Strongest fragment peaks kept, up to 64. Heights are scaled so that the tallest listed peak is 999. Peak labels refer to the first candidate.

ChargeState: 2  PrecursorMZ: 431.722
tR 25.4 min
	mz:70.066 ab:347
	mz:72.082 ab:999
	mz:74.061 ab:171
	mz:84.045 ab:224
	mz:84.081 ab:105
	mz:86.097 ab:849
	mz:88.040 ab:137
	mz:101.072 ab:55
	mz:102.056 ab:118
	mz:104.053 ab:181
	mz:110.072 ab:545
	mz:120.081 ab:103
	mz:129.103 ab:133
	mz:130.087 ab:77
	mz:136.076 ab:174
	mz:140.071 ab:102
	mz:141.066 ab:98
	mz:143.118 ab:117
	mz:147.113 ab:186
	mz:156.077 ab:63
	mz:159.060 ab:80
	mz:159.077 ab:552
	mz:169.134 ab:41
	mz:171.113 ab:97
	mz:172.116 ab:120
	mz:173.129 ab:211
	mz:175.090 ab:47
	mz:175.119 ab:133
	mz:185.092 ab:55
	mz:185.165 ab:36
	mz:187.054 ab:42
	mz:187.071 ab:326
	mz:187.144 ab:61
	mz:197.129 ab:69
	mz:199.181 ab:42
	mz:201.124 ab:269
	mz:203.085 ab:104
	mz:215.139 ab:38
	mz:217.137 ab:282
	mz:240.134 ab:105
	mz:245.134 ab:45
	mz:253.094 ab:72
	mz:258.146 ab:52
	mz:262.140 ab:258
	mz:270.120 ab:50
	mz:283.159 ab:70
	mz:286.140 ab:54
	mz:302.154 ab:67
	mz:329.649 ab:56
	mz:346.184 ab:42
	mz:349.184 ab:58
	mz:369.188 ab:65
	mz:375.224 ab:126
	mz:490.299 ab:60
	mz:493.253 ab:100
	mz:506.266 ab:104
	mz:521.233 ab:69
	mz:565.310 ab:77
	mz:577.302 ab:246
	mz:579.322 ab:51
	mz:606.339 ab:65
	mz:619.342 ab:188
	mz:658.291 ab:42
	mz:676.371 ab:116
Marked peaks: 147.113 = y1 | 262.140 = y2 | 375.224 = y3 | 506.266 = y4 | 577.302 = y5 | 676.371 = y6 | 187.071 = b2 | 286.140 = b3 | 129.103 = y1-H2O | 130.087 = y1-NH3 | 88.040 = a1 | 159.077 = a2 | 258.146 = a3 | 143.118 = internal AV-CO | 171.113 = internal AV | 175.090 = internal AM-CO | 203.085 = internal AM | 217.137 = internal MI-CO | 245.134 = internal MI | 302.154 = internal VAM | 72.082 = imm. V | 84.081 = imm. K-NH3 | 86.097 = imm. L/I | 104.053 = imm. M
Top candidate: DAVAMIDK [99%]
Chemical formula: C36H63N9O13S; Bond coverage: 6 of 7; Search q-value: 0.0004; Stretches of unproven order: D1-A2

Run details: Digestion of the proteins employed trypsin. Fragmentation was done with HCD.